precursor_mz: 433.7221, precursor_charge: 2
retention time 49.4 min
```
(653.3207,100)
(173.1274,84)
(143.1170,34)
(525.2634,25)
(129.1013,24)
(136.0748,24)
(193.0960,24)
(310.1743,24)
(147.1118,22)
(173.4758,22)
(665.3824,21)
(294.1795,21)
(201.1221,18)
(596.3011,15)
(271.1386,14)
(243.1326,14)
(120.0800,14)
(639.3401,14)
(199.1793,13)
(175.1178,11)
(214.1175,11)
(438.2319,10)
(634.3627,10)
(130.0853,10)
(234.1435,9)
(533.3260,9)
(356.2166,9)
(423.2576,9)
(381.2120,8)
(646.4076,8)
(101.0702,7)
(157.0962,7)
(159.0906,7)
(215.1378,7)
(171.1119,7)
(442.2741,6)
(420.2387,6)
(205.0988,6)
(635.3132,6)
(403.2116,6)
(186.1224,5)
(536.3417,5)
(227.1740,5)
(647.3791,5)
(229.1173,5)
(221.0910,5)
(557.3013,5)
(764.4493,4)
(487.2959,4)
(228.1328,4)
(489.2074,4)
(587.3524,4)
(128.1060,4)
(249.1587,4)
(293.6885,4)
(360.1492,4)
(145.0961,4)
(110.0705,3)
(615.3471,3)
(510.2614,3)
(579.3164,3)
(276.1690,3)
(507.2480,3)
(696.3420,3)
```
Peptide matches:
* [+43.0058]-GIGASGSFK - fairly high, 85%
Modified residues: carbamylation on the N-terminus
Calculated mass: 865.4294 Da
Precursor mass error: +0.3 ppm
Bond coverage: 7 of 8
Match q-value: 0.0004
Order not fixed by the main ion series: G1-I2
Peaks accounted for: immonium F = 120.0800 | y1-H2O = 129.1013 | y1-NH3 = 130.0853 | y1 = 147.1118 | a2 = 186.1224 | b2 = 214.1175 | b3 = 271.1386 | y2-H2O = 276.1690 | y2 = 294.1795 | y3 = 381.2120 | y4 = 438.2319 | y5-H2O = 507.2480 | y5 = 525.2634 | y6 = 596.3011 | y7-H2O = 635.3132 | y7 = 653.3207

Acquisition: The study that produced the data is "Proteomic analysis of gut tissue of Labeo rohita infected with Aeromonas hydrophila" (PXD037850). organism=Labeo rohita. Recorded for this sample: material: intestine tissue; treatment: vehicle (PBS injection); time: 48 hours post infection. Proteolysis was carried out with trypsin. Instrument and fragmentation method: Orbitrap Fusion, HCD.